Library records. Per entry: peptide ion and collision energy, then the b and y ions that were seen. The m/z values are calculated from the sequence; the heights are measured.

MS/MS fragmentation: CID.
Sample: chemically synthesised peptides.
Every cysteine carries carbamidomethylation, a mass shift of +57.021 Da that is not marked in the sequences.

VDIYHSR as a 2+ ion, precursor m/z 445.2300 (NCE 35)
175.119,0.050 <y1>
215.103,0.150 <b2>
262.151,0.190 <y2>
281.640,0.050 <y4++>
328.187,0.110 <b3>
338.182,1.000 <y5++>
395.696,0.440 <y6++>
399.210,0.380 <y3>
491.250,0.020 <b4>
562.273,0.590 <y4>
628.309,0.060 <b5>
675.357,0.260 <y5>
715.341,0.020 <b6>
790.384,0.080 <y6>

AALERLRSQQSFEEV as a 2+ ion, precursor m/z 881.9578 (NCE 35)
405.751,0.029 <b7++>
513.296,0.059 <b9++>
541.309,0.088 <b5>
577.325,0.059 <b10++>
620.841,0.118 <b11++>
654.393,0.059 <b6>
689.857,0.471 <y11++>
694.376,0.147 <b12++>
754.379,0.059 <y12++>
758.897,1.000 <b13++>
810.494,0.177 <b7>
823.418,0.912 <b14++>
846.439,0.059 <y14++>
1109.522,0.088 <y9>
1222.606,0.118 <y10>

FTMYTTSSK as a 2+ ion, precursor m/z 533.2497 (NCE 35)
234.145,0.030 <y2>
249.123,0.270 <b2>
262.140,0.020 <y5++>
321.177,0.050 <y3>
380.164,0.050 <b3>
409.192,0.060 <y7++>
422.225,0.070 <y4>
459.715,0.030 <y8++>
523.272,0.560 <y5>
543.227,0.020 <b4>
644.275,0.030 <b5>
686.336,0.440 <y6>
745.323,0.020 <b6>
817.376,1.000 <y7>
832.355,0.020 <b7>
918.424,0.120 <y8>
919.387,0.070 <b8>

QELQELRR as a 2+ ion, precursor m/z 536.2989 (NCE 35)
175.119,0.250 <y1>
258.108,0.083 <b2>
371.193,0.083 <b3>
407.748,1.000 <y6++>
444.304,0.250 <y3>
897.479,0.250 <b7>

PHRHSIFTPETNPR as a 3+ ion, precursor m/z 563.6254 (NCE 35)
175.119,0.030 <y1>
235.119,0.030 <b2>
264.643,0.010 <b4++>
272.172,0.040 <y2>
308.159,0.050 <b5++>
357.182,0.520 <y6++>
364.701,0.230 <b6++>
386.215,0.030 <y3>
391.220,0.030 <b3>
407.706,0.120 <y7++>
438.235,0.220 <b7++>
481.241,0.120 <y8++>
487.262,0.190 <y4>
488.759,0.670 <b8++>
528.279,0.120 <b4>
537.286,0.150 <b9++>
537.783,0.120 <y9++>
581.299,0.010 <y10++>
601.807,0.090 <b10++>
615.311,0.050 <b5>
616.305,0.120 <y5>
649.828,0.020 <y11++>
652.331,0.030 <b11++>
709.352,0.060 <b12++>
713.358,1.000 <y6>
727.879,0.080 <y12++>
728.395,0.190 <b6>
757.879,0.040 <b13++>
796.408,0.080 <y13++>
814.405,0.200 <y7>
875.464,0.080 <b7>
961.474,0.200 <y8>
976.511,0.050 <b8>
1074.558,0.010 <y9>

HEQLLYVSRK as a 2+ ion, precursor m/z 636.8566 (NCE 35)
267.109,0.456 <b2>
303.214,0.070 <y2>
311.171,0.018 <b5++>
326.692,0.053 <y5++>
383.235,0.035 <y6++>
390.246,0.246 <y3>
392.703,0.035 <b6++>
395.167,0.140 <b3>
439.777,0.035 <y7++>
442.237,0.053 <b7++>
485.753,0.018 <b8++>
489.314,0.404 <y4>
503.806,0.105 <y8++>
508.251,0.316 <b4>
563.804,0.579 <b9++>
568.327,0.474 <y9++>
621.336,0.474 <b5>
652.378,0.438 <y5>
765.462,0.456 <y6>
784.399,0.211 <b6>
878.546,0.579 <y7>
883.467,0.193 <b7>
970.499,0.035 <b8>
1006.604,1.000 <y8>
1126.600,0.070 <b9>
1135.647,0.281 <y9>

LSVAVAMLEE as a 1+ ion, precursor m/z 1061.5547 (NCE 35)
390.187,0.019 <y3>
470.297,0.038 <b5>
521.228,0.038 <y4>
541.334,1.000 <b6>
592.265,0.154 <y5>
672.375,0.327 <b7>
691.333,0.115 <y6>
762.370,0.115 <y7>
785.459,0.423 <b8>
861.439,0.058 <y8>
914.502,0.711 <b9>